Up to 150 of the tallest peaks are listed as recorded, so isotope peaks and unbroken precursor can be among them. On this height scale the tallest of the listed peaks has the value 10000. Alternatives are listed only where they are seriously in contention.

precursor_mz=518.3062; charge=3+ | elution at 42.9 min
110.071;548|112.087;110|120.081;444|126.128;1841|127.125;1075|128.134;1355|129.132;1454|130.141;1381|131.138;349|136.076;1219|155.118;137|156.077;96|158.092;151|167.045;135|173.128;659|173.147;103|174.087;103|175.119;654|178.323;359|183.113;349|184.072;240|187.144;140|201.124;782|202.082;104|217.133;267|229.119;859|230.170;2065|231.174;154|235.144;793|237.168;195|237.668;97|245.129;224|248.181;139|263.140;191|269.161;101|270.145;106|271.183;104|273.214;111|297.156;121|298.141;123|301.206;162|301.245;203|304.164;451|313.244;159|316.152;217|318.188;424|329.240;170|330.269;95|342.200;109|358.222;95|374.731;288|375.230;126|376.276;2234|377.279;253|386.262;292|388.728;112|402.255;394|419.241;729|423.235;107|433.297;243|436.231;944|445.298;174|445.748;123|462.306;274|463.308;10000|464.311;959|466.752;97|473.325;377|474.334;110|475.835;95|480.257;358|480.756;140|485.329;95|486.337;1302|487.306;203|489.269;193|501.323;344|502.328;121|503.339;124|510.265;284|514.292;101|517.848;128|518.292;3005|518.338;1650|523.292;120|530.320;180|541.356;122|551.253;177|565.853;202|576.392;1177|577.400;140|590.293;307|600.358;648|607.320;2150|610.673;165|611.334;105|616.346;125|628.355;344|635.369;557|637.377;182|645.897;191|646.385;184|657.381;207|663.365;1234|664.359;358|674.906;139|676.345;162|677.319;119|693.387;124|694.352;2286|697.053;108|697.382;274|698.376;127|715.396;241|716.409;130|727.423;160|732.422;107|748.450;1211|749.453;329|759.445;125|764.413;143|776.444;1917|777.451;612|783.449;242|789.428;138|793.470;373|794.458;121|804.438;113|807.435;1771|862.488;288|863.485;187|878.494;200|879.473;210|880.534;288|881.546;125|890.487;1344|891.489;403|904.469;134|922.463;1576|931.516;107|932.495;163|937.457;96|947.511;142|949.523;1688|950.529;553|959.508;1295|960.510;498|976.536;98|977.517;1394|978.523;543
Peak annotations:
m/z 376.276: y1
m/z 463.308: y2
m/z 576.392: y3
m/z 645.897: y9++
m/z 263.140: b2
m/z 419.241: b3
m/z 663.365: b5
m/z 776.444: b6
m/z 388.728: b6++
m/z 890.487: b7
m/z 445.748: b7++
m/z 977.517: b8
m/z 489.269: b8++
m/z 445.298: y2-H2O
m/z 637.377: y9-NH3++
m/z 245.129: b2-H2O
m/z 959.508: b8-H2O
m/z 480.257: b8-H2O++
m/z 235.144: a2
m/z 635.369: a5
m/z 748.450: a6
m/z 862.488: a7
m/z 949.523: a8
m/z 173.128: int(SI-CO)
m/z 174.087: int(NS-CO)
m/z 183.113: int(SI-H2O)
m/z 184.072: int(NS-H2O)
m/z 201.124: int(SI)
m/z 202.082: int(NS)
m/z 112.087: R-NH3 immonium
m/z 120.081: F immonium
m/z 136.076: Y immonium
m/z 230.170: tag ion
m/z 126.128: tag reporter
m/z 127.125: tag reporter
m/z 128.134: tag reporter
m/z 129.132: tag reporter
m/z 130.141: tag reporter
m/z 131.138: tag reporter
m/z 231.174: tag ion iso1
m/z 377.279: y1 iso1
m/z 464.311: y2 iso1
m/z 480.756: b8-H2O++ iso1
m/z 577.400: y3 iso1
m/z 749.453: a6 iso1
m/z 777.451: b6 iso1
m/z 863.485: a7 iso1
m/z 891.489: b7 iso1
m/z 950.529: a8 iso1
m/z 960.510: b8-H2O iso1
m/z 978.523: b8 iso1
Candidate: YVRPFLNSISK[+229.1629]
How sure: 99%
Elemental formula: C70[13C]4H118N17[15N]O18
Calculated monoisotopic mass: 1551.8976 Da
Mass error: -0.5 ppm
Intensity explained: 58%
Bond coverage: 8 of 10
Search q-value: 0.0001
Taxon: Homo sapiens

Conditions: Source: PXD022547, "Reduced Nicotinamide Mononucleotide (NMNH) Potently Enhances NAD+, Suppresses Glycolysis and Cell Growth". The biological source of the sample is Homo sapiens. Sample conditions: material: cultured cells. The peptides result from digestion with trypsin. Run on Orbitrap Fusion Lumos, fragmented with HCD.